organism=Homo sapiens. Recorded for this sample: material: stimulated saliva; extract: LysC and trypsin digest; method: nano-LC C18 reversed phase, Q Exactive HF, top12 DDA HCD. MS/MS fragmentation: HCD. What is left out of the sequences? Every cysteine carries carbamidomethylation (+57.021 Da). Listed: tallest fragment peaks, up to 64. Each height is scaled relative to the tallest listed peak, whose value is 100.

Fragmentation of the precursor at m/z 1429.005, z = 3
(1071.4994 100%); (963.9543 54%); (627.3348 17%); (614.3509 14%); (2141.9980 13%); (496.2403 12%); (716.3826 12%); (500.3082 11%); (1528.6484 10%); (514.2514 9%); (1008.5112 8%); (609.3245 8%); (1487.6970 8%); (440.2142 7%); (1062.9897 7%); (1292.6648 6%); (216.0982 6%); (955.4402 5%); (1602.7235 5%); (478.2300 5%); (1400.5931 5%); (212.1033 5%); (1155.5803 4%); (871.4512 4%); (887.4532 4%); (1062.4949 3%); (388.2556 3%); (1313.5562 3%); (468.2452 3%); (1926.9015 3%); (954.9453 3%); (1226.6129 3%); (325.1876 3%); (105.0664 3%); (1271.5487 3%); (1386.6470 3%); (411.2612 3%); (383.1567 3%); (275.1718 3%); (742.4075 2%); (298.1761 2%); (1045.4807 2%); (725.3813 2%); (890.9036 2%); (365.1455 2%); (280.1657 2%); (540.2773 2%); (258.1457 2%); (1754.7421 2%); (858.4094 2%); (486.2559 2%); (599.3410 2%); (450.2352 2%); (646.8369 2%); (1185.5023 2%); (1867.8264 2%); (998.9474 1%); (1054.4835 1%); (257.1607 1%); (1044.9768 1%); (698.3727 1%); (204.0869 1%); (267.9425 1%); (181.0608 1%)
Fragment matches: 212.1033 (PN internal); 216.0982 (SQ internal); 257.1607 (y2-H2O); 258.1457 (y2-NH3); 275.1718 (y2); 325.1876 (PNL internal); 388.2556 (y3); 440.2142 (PNLD internal); 468.2452 (QPEL internal); 614.3509 (y5); 725.3813 (y6-NH3); 742.4075 (y6); 858.4094 (y14 2+); 871.4512 (y7); 954.9453 (y16-H2O 2+); 955.4402 (y16-NH3 2+); 963.9543 (y16 2+); 1008.5112 (y8); 1062.4949 (y18-H2O 2+); 1062.9897 (y18-NH3 2+); 1071.4994 (y18 2+); 1155.5803 (y9); 1226.6129 (y10); 1386.6470 (y11); 1487.6970 (y12); 1602.7235 (y13); 1926.9015 (y16); 2141.9980 (y18)
Shortlist: {"VGGVNYFFDVEVGRTICTKSQPNLDTCAFHEQPELQK as its M+1 isotope": "low, 55%", "VGGVN[Deamidated]YFFDVEVGRTICTKSQPNLDTCAFHEQPELQK": "very low, 30%"}
Protein match: Cystatin-SN (CST1, P01037)
Measured neutral mass: 4283.993 Da (M+1 peak)